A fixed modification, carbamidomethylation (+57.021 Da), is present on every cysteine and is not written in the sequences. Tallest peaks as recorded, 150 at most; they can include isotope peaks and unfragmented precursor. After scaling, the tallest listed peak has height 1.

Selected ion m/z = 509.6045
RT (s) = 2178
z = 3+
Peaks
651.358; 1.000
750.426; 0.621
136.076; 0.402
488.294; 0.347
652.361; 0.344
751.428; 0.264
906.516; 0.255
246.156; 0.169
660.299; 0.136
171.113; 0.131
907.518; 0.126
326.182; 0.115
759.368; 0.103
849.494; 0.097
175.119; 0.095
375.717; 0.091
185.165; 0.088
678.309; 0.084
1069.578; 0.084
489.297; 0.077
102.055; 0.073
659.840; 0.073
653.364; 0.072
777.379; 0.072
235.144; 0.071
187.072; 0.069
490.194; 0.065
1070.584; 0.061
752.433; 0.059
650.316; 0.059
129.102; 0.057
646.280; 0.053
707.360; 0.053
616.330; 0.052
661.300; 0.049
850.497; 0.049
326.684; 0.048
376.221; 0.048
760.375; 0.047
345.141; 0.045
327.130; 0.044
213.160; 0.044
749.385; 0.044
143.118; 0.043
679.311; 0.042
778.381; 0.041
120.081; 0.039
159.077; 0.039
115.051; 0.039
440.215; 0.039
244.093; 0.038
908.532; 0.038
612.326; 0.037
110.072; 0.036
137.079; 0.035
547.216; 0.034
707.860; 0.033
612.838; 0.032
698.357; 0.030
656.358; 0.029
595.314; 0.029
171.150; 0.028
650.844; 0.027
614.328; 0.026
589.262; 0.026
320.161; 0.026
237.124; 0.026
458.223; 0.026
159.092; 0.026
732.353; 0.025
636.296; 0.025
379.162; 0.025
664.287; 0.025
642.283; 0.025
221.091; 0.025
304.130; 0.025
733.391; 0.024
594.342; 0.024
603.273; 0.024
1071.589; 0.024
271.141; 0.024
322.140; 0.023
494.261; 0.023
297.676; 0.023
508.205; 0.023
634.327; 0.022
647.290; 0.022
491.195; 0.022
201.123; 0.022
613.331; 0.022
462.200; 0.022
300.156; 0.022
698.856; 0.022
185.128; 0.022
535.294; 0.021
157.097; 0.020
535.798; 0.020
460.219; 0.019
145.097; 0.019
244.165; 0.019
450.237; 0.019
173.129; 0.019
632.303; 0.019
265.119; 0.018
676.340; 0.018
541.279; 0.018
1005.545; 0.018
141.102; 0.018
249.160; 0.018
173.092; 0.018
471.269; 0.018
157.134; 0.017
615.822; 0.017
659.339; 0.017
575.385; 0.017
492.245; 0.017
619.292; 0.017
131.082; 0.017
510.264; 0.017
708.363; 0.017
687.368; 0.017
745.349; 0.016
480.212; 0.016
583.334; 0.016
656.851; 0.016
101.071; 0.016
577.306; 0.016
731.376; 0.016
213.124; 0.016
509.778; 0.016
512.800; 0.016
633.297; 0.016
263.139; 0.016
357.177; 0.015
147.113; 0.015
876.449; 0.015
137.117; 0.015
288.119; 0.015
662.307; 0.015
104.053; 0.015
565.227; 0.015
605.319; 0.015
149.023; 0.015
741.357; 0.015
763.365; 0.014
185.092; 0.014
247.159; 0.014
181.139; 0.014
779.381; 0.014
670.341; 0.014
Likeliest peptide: IGEGTYGVVYKARN, 99%
Chemical formula: C68H107N19O21
Theoretical neutral mass: 1525.7889 Da
Error: +1.8 ppm
Observed mass: 1525.792 Da
Ions assigned:
E immonium	102.055
y(1)-H2O	115.051
int GV-CO	129.102
int GT-CO	131.082
Y immonium	136.076
Y immonium 13C	137.079
a(2)	143.118
int GV	157.097
int GT	159.077
b(2)	171.113
int GE	187.072
int YG	221.091
int VY-CO	235.144
int TY-CO	237.124
int GEG	244.093
int VY	263.139
int TY	265.119
int EGT	288.119
b(3)	300.156
int GTY-H2O	304.130
int YGV	320.161
int GTY	322.140
y(5)^2	326.182
y(5)^2 13C	326.684
int GEGT	345.141
b(4)	357.177
y(6)^2	375.717
y(6)^2 13C	376.221
int GTYG	379.162
b(5)-H2O	440.215
b(5)	458.223
y(4)-NH3	471.269
y(4)	488.294
y(4) 13C	489.297
y(9)^2	535.294
y(9)^2 13C	535.798
y(10)-NH3^2	577.306
b(6)-H2O	603.273
y(11)-H2O^2	605.319
y(11)^2	614.328
y(5)-NH3	634.327
a(7)	650.316
y(5)	651.358
y(5) 13C	652.361
y(5) 13C2	653.364
b(7)-H2O	660.299
b(7)-H2O 13C	661.300
b(7)-H2O 13C2	662.307
y(12)-NH3^2	670.341
b(7)	678.309
b(7) 13C	679.311
y(13)-H2O^2	698.357
y(13)-H2O^2 13C	698.856
y(13)^2	707.360
y(13)^2 13C	707.860
y(13)^2 13C2	708.363
a(8)	749.385
y(6)	750.426
y(6) 13C	751.428
y(6) 13C2	752.433
b(8)-H2O	759.368
b(8)-H2O 13C	760.375
b(8)	777.379
b(8) 13C	778.381
b(8) 13C2	779.381
y(7)	849.494
y(7) 13C	850.497
b(9)	876.449
y(8)	906.516
y(8) 13C	907.518
y(9)	1069.578
y(9) 13C	1070.584
y(9) 13C2	1071.589

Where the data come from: organism=Homo sapiens. The sample: strain: Jurkat; extract: K-GG peptide immunoprecipitation; method: SILAC triple labelling (light/medium/heavy), basic reversed-phase fractionation; fraction: basic reversed-phase fraction 2. Acquired with HCD fragmentation.